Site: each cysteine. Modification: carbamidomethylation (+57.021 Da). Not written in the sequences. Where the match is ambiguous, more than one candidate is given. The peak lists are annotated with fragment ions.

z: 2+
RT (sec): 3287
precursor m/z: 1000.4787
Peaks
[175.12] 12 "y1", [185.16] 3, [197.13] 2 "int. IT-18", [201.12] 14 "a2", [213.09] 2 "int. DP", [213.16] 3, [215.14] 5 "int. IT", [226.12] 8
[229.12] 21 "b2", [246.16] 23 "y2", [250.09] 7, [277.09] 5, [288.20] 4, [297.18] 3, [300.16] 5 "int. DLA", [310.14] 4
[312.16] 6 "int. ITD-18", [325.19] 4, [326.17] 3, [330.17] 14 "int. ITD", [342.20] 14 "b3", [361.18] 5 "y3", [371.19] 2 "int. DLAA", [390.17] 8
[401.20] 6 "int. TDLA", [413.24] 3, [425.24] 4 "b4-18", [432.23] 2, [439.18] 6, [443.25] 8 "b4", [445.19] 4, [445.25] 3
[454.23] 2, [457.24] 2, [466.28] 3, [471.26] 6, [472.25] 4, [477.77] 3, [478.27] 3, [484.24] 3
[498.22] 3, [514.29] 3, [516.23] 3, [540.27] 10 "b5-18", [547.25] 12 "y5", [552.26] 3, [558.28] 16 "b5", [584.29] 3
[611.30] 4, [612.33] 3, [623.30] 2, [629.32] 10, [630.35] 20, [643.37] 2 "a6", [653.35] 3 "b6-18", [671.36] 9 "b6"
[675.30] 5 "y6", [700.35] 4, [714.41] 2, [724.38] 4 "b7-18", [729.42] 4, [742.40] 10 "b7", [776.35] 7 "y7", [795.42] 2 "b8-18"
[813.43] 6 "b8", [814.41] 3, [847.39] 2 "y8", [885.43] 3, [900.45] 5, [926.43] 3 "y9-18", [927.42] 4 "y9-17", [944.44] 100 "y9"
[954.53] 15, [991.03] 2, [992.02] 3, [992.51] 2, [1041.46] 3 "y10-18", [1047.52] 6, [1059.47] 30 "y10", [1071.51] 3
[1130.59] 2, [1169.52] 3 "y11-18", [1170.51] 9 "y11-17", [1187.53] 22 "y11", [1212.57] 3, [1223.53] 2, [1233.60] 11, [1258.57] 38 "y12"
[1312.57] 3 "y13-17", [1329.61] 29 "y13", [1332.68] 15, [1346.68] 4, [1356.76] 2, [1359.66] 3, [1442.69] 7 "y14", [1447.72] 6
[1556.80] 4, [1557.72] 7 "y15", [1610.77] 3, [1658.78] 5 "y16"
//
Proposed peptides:
#1 DIITDLAAQDPATQGEDAR: 99%
Molecular formula: C82H134N24O34 | Calculated mass: 1998.9494 Da | Share of listed intensity explained: 66% | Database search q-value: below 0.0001 | Source protein: Zinc metalloendopeptidase (FRAAL4107, Q0RIC1) | Residues: 81-99 | Neutral mass: 1998.943 Da

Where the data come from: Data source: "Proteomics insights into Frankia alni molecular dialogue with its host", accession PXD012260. Sample from Frankia alni ACN14a. Sample details: strain: ACN14a. Cleavage enzyme: trypsin. Mass spectrometer: Q Exactive.